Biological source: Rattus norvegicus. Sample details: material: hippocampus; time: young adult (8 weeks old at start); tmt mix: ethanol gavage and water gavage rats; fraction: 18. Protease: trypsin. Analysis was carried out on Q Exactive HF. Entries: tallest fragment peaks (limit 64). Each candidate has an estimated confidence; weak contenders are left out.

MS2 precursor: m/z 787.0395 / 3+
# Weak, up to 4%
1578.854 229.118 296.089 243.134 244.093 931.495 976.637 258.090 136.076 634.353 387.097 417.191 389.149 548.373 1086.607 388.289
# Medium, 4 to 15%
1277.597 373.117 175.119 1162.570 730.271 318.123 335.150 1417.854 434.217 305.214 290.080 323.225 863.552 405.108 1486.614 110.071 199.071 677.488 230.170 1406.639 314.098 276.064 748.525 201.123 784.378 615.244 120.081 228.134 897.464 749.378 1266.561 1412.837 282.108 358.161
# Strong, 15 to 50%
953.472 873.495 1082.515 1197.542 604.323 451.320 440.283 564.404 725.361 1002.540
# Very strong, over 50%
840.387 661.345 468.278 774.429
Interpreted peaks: y1 +R at 175.119; y2 +C[Carbamidomethyl] at 335.150; y3 +V at 434.217; y5 +GL at 604.323; y6 +G at 661.345; y7 +L at 774.429; y8 +V at 873.495; y9 +E at 1002.540; y10 +C[Carbamidomethyl] at 1162.570; y11 +D at 1277.597; y12 +E at 1406.639; b1 +[TMTpro]-Y at 468.278; b3 +PC[Carbamidomethyl] at 725.361; b4 +D at 840.387; b5 +L at 953.472; b6 +E at 1082.515; b7 +D at 1197.542; b9 +C[Carbamidomethyl]E at 1486.614; y2-NH3 at 318.123; y3-NH3 at 417.191; a1 at 440.283; DL-CO internal at 201.123; LGG internal at 228.134; DL internal at 229.118; LE internal at 243.134; PC[Carbamidomethyl] internal at 258.090; C[Carbamidomethyl]D internal at 276.064; C[Carbamidomethyl]E internal at 290.080; DLE internal at 358.161; PC[Carbamidomethyl]D internal at 373.117; EDC[Carbamidomethyl]-H2O internal at 387.097; C[Carbamidomethyl]DL internal at 389.149; EDC[Carbamidomethyl] internal at 405.108; PC[Carbamidomethyl]DLE internal at 615.244; PC[Carbamidomethyl]DLED internal at 730.271; immonium Y at 136.076; tag ion at 305.214
Peptide candidates: {"[TMTpro]-YPC[Carbamidomethyl]DLEDC[Carbamidomethyl]EVLGGLVC[Carbamidomethyl]R": "very strong"}
PTMs: a TMTpro tag on the N-terminus, carbamidomethylation on C3, carbamidomethylation on C8 and carbamidomethylation on C16
Elemental formula: C93[13C]7H160N24[15N]2O33S3
Matched intensity: 82%
Bonds covered: 14 of 16
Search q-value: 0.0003
Source protein: FERM domain-containing protein 8 (Frmd8, Q5U2R3)
Residues: 161-177
Species: Rattus norvegicus
Order not fixed by the main ion series: P2-C3, G13-L14